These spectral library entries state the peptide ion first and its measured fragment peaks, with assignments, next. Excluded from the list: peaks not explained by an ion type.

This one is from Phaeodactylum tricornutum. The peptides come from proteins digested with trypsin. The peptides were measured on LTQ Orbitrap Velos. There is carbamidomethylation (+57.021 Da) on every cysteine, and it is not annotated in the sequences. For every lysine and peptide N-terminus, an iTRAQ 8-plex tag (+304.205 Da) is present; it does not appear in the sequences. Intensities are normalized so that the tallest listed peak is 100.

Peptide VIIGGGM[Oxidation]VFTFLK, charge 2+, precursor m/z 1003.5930
249.122	3	int FT
305.210	21	whole tag
319.106	4	int GGGM[Oxidation]
376.283	16	a1
404.278	100	b1
451.315	26	y1
489.368	8	a2
517.362	43	b2
564.397	8	y2
602.450	4	a3
630.445	16	b3
687.460	5	b4
711.468	8	y3
744.496	3	b5
801.511	9	b6
812.514	5	y4
884.545	8	b7-64
948.550	6	b7
959.585	4	y5
983.613	4	b8-64
1047.614	3	b8
1312.753	4	y10-64
Estimated probability: 0.99

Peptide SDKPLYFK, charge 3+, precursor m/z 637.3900
136.076	25	immonium Y
305.209	37	whole tag
392.242	10	b1
451.315	100	y1
470.286	49	b3^2+
507.268	59	b2
575.355	23	b5^2+
598.384	36	y2
631.386	11	p-18^3+
656.887	25	b6^2+
702.447	40	y6^2+
730.420	14	b7^2+
761.447	30	y3
874.526	15	y4
971.582	40	y5
Estimated probability: 0.99

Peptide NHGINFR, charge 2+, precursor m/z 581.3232
110.071	84	immonium H
112.087	17	immonium R-17
158.091	21	y1-17
175.119	91	y1
285.155	19	int GIN
305.160	25	y2-17
322.186	19	y2
363.712	14	b4^2+
391.257	14	a1
419.251	100	b1
420.733	19	b5^2+
422.214	32	int HGIN
436.230	27	y3
528.317	22	a2
549.316	12	y4
556.316	16	b2
572.809	15	p-17^2+
606.336	77	y5
613.330	36	b3
726.359	17	y6-17
743.393	64	y6
Estimated probability: 0.99

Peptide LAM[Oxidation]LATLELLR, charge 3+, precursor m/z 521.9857
158.092	4	y1-17
175.119	23	y1
187.144	7	int TL-28
215.139	8	int TL
219.080	5	int AM[Oxidation]
243.134	7	int LE
288.204	7	y2
390.296	5	a1
399.246	4	y7-18^2+
401.287	14	y3
418.293	47	b1
461.338	6	a2
489.330	100	b2
530.329	36	y4
572.367	14	b3-64
636.365	79	b3
643.415	32	y5
744.461	99	y6
749.451	18	b4
797.487	26	y7-18
815.498	52	y7
820.488	5	b5
903.526	5	b6-18
910.568	13	y8-18
928.581	25	y8
Estimated probability: 0.99